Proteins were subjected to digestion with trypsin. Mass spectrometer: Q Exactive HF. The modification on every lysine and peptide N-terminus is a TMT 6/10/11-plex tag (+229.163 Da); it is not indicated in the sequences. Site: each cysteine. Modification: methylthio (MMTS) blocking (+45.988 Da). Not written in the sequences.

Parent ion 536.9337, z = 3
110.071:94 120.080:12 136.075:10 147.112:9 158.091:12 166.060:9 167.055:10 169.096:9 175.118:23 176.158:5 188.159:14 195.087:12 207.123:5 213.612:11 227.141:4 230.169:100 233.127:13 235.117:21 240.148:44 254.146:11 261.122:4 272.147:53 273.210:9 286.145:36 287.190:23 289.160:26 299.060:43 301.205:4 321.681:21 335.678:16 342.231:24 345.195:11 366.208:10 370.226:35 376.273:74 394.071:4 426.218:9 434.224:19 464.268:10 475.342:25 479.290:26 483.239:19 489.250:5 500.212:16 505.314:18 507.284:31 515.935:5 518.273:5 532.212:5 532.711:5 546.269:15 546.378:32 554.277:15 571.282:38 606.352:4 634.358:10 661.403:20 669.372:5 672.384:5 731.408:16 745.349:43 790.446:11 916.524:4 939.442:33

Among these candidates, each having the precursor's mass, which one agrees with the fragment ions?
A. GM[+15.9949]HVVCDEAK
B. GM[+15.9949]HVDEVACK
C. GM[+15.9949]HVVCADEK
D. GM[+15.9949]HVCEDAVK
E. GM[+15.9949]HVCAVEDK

D fits best.

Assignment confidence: confident, 99%
Identified fragments: 376.273 y1 | 475.342 y2 | 546.378 y3 | 661.403 y4 | 790.446 y5 | 939.442 y6 | 287.190 b1 | 434.224 b2 | 571.282 b3 | 286.145 b3²⁺ | 335.678 b4²⁺ | 532.212 b7²⁺ | 370.226 b2-CH4SO | 507.284 b3-CH4SO | 606.352 b4-CH4SO | 394.071 int CED | 110.071 immonium H | 230.169 whole tag | 532.711 b7²⁺ M+1